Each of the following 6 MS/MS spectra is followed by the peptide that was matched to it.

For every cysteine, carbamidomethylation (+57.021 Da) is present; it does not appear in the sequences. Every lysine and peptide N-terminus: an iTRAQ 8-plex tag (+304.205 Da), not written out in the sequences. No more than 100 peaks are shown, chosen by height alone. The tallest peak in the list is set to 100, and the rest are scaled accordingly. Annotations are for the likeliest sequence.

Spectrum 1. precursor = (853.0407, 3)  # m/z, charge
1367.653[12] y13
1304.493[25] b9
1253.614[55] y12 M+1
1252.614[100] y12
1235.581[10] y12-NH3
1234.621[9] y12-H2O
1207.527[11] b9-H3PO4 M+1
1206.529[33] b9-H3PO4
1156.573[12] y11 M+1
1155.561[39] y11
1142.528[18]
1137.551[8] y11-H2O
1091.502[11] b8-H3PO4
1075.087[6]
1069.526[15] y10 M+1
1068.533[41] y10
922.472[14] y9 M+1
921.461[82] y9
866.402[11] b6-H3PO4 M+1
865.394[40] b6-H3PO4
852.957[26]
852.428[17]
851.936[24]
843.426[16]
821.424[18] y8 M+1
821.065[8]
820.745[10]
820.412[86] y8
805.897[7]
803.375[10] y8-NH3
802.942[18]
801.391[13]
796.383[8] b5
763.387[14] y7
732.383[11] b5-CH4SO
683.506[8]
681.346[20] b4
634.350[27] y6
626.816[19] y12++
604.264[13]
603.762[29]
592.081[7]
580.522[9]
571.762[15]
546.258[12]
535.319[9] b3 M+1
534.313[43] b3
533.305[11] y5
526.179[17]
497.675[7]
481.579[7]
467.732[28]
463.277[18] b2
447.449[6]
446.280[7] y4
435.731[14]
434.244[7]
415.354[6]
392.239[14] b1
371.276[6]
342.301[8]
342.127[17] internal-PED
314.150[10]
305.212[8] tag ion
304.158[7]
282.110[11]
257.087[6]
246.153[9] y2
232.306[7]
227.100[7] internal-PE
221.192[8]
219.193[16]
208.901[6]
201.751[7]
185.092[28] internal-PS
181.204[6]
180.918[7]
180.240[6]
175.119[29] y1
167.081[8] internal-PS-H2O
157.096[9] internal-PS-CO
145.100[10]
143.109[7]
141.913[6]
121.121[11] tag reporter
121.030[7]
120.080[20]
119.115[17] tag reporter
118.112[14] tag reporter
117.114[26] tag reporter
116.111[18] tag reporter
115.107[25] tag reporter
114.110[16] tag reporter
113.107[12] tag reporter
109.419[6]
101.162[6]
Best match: SAAM(+15.99)DS(+79.97)PEDPSFTGETSSLAR isolated at M+1 (confidence 0.99)
Modifications: oxidation on M4 and phosphorylation on S6
Monoisotopic mass: 2555.1041 Da
Observed mass: 2556.100 Da (M+1 peak)
Order not fixed by the main ion series: S6-E8, S18-L19

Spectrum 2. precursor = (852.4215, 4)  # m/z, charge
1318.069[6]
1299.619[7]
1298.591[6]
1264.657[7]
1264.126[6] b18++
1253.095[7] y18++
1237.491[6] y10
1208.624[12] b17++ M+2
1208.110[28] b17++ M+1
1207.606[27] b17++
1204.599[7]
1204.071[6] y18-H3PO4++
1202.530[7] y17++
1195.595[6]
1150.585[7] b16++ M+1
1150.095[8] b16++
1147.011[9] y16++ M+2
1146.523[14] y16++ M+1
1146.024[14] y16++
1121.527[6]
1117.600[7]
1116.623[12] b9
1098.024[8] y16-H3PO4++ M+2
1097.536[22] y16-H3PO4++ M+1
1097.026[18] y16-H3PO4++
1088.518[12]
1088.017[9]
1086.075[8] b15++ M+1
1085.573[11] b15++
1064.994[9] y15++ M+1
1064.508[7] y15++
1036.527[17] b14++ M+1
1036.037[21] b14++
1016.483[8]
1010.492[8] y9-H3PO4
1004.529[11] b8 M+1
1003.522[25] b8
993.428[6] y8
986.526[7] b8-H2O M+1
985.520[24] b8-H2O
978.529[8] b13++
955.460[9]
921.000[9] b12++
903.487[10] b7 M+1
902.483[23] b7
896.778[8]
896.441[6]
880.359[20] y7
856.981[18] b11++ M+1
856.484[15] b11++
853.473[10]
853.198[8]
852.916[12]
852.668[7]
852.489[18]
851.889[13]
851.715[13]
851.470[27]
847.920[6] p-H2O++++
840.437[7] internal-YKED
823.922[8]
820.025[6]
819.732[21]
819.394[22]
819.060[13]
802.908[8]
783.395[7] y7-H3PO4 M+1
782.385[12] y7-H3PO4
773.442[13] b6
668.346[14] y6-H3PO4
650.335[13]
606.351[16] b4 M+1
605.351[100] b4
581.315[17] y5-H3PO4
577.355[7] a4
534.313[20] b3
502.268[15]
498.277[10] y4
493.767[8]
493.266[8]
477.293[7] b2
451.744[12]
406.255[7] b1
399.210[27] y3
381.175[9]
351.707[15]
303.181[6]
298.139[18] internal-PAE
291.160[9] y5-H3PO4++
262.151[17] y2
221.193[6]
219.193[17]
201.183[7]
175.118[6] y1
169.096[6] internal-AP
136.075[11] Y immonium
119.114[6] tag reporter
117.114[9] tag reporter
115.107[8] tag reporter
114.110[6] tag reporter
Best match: TAGAPAETIYKEDDVEDLNST(+79.97)VHSR (confidence 0.95)
Modifications: phosphorylation on T21
Monoisotopic mass: 3405.6551 Da
Observed mass: 3405.657 Da
Order not fixed by the main ion series: P5-A6, N19-T21

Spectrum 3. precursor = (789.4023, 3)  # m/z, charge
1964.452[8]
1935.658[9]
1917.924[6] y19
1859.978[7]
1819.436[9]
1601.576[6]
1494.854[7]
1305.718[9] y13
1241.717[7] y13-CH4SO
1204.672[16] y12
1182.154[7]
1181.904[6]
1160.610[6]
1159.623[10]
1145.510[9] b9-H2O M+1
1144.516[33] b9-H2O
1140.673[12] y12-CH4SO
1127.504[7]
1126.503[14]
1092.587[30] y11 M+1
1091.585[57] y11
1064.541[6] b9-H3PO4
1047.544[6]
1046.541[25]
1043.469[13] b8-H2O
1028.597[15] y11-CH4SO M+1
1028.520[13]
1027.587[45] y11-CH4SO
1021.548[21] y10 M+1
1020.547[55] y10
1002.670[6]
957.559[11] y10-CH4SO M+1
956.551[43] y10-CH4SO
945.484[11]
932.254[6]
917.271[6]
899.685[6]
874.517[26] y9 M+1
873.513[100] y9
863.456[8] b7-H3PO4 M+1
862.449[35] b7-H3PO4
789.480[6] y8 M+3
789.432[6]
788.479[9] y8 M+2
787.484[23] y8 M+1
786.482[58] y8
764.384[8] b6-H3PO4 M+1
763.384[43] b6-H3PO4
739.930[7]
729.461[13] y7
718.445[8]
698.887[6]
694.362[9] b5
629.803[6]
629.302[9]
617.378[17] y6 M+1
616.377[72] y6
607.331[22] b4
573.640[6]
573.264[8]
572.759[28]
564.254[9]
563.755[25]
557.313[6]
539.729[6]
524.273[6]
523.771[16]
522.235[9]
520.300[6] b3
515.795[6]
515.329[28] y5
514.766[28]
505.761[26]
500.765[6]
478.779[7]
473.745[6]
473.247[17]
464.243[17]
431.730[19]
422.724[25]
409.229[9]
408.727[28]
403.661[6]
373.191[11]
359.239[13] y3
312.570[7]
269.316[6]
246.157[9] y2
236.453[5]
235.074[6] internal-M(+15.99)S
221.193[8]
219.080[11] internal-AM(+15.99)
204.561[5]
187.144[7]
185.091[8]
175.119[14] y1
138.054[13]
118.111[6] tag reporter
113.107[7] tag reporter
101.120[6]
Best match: GSASSS(+79.97)VTTLAM(+15.99)SGITGVLAR (confidence 0.85); or GSASS(+79.97)SVTTLAM(+15.99)SGITGVLAR (confidence 0.10)
Positional isomers that this scan does not fully resolve.
Modifications: phosphorylation on S6 and oxidation on M12
Monoisotopic mass: 2365.1867 Da
Observed mass: 2365.185 Da
Order not fixed by the main ion series: G1-S2, S6-T8, G17-V18

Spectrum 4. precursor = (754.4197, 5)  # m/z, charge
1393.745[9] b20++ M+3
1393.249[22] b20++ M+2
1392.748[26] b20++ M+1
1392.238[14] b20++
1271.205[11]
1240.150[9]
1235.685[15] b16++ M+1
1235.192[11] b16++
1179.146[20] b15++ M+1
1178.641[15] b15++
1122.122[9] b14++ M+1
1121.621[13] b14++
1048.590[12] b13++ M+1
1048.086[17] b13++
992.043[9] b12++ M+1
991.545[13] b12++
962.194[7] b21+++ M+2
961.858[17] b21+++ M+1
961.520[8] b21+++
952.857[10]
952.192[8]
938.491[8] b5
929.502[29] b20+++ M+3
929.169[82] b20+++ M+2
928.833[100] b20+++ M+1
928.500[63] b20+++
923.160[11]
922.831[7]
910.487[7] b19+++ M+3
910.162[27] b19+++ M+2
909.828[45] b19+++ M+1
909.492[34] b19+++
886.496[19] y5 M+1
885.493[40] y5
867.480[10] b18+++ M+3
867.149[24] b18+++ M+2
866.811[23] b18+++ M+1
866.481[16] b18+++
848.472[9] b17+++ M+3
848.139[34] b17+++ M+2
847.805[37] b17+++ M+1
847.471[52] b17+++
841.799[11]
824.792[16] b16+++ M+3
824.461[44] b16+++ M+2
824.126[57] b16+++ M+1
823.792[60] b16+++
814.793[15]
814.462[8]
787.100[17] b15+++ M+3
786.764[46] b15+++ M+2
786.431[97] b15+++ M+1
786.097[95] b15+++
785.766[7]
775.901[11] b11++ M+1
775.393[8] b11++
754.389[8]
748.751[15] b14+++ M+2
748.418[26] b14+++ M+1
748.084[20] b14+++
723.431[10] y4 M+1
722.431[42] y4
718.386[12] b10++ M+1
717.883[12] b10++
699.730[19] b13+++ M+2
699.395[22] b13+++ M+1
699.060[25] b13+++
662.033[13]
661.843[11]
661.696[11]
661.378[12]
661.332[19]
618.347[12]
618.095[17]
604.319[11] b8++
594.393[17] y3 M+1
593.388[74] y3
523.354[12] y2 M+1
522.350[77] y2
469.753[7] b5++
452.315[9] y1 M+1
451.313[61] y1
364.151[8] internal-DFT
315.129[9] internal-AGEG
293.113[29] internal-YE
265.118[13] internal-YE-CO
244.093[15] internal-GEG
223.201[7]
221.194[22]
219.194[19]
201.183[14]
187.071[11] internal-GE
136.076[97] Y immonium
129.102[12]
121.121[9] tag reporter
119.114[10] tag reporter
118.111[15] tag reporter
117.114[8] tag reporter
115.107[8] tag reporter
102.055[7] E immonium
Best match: NRDFTPTANIDKLFNIAGEGVYEAAK isolated at M+1 (confidence 0.99)
Modifications: only the fixed ones
Monoisotopic mass: 3766.0458 Da
Observed mass: 3767.062 Da (M+1 peak)
Order not fixed by the main ion series: N1-T5, P6-A8, N9-I10

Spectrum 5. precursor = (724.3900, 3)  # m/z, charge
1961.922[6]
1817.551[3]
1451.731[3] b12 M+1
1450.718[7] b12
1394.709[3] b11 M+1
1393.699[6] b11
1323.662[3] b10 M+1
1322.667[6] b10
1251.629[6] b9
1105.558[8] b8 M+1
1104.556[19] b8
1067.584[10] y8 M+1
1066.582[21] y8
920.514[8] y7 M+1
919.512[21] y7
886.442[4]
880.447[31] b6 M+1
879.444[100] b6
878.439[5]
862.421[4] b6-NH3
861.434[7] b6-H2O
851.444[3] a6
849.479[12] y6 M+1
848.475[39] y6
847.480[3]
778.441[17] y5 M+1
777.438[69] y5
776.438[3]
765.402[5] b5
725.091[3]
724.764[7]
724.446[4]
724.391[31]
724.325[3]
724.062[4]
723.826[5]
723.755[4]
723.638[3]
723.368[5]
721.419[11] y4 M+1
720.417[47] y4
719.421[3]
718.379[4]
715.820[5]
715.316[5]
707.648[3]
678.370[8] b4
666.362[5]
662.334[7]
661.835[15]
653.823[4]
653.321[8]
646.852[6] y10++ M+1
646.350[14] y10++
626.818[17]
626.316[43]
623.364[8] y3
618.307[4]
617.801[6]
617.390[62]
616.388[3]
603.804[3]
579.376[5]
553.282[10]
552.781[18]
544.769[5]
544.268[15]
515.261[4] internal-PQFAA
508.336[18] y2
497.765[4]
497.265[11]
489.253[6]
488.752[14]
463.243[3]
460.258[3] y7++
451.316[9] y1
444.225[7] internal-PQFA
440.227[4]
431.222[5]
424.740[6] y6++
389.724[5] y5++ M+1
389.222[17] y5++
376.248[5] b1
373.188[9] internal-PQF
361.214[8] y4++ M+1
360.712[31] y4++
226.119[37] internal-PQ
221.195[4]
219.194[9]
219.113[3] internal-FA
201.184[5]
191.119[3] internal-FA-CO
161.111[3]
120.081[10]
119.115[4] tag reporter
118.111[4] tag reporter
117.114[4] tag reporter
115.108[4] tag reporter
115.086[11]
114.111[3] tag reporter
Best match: ATSNSNPQFAAGPDGK isolated at M+1 (confidence 0.99)
Modifications: only the fixed ones
Monoisotopic mass: 2169.1276 Da
Observed mass: 2170.148 Da (M+1 peak)
Order not fixed by the main ion series: T2-N4, P7-Q8

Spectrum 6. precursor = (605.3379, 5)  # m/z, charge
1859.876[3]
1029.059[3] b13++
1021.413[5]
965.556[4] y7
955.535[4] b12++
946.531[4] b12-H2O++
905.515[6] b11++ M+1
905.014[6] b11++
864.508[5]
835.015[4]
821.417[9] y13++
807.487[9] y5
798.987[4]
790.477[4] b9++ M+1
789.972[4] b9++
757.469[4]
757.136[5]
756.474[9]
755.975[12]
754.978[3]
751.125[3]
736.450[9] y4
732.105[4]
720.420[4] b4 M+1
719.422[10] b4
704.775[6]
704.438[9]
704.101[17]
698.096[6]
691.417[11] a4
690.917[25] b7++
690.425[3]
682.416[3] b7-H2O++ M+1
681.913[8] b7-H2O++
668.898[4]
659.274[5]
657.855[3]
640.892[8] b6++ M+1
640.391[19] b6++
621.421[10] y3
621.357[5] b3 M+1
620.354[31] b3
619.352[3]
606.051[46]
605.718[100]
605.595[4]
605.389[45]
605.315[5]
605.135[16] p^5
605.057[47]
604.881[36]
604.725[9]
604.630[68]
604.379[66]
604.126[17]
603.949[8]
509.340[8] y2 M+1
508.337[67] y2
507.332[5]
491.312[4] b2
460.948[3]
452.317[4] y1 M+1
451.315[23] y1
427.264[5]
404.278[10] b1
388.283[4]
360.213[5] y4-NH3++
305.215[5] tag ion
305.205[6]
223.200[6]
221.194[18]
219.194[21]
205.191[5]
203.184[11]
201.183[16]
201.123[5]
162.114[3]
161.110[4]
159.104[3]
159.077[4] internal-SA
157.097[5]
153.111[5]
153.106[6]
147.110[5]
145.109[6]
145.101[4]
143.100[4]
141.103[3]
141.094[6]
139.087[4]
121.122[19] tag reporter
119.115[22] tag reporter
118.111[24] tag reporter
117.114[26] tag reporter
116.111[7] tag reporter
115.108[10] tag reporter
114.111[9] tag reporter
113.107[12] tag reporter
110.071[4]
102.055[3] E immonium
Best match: VSEVQKTPTTETM(+15.99)SAADIGK isolated at M+1 (confidence 0.99)
Modifications: oxidation on M13
Monoisotopic mass: 3020.6468 Da
Observed mass: 3021.653 Da (M+1 peak)
Order not fixed by the main ion series: Q5-K6, P8-T9, T10-E11, S14-A15

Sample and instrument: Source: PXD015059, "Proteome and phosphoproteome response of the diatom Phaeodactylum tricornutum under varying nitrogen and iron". Sample species: Phaeodactylum tricornutum. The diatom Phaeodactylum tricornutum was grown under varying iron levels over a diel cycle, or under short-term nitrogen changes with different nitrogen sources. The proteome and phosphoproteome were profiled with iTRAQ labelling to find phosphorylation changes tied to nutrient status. Acquired on LTQ Orbitrap Velos.